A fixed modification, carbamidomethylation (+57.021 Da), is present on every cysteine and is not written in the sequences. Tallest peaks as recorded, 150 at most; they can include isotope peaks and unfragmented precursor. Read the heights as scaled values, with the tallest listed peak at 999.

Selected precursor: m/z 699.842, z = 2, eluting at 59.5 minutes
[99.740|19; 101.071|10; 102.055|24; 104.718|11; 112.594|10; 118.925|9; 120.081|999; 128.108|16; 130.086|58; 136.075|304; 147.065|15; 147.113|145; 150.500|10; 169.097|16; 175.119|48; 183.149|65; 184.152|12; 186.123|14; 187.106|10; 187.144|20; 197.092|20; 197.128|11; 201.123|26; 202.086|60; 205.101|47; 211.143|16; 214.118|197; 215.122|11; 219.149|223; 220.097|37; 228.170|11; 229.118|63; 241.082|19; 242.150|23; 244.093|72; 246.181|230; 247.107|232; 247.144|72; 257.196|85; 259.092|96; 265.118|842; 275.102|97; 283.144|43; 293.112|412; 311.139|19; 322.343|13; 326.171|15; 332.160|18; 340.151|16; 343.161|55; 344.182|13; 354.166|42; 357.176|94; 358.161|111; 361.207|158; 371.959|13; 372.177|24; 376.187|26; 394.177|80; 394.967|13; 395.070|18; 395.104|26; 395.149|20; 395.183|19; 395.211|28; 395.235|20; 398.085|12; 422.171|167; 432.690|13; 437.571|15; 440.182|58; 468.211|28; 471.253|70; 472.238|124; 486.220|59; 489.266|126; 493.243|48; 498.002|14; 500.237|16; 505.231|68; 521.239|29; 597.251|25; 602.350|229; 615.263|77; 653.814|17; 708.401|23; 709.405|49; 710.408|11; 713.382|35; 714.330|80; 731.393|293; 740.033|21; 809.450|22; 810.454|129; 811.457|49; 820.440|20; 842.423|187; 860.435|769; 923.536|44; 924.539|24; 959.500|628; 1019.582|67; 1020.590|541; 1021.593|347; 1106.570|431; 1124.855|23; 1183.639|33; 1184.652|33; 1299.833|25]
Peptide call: EYFVEELQDVK, 0.99
Mods: none
Share of listed intensity explained: 71%
Neutral mass: 1397.669 Da
Order taken from the database: E1-Y2
What each peak is: y1 (147.113), y2 (246.181), y3 (361.207), y4 (489.266), y5 (602.350), y6 (731.393), y7 (860.435), y8 (959.500), y9 (1106.570), b2 (293.112), b3 (440.182), y1-NH3 (130.086), y2-H2O (228.170), y3-NH3 (344.182), y4-H2O (471.253), y4-NH3 (472.238), y6-H2O (713.382), y7-H2O (842.423), b2-H2O (275.102), b3-H2O (422.171), b4-H2O (521.239), a1 (102.055), a2 (265.118), int(VE-CO) (201.123), int(FV-CO) (219.149), int(VE) (229.118), int(EE-H2O) (241.082), int(LQ) (242.150), int(QD) (244.093), int(FV) (247.144), int(EE) (259.092), int(YF-CO) (283.144), int(YF) (311.139), int(VEE-H2O) (340.151), int(QDV) (343.161), int(EEL-H2O) (354.166), int(LQD) (357.176), int(VEE) (358.161), int(EEL) (372.177), int(FVE) (376.187), int(ELQD) (486.220), int(EELQ) (500.237), int(FVEE) (505.231), imm Q (101.071), imm F (120.081), imm Y (136.075)

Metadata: The sample was obtained from Schistosoma mansoni. Sample conditions: material: esophageal fragment of adult worm; time: adult, 45 days after mouse infection. The digest was prepared with trypsin. Source instrument: Q Exactive HF.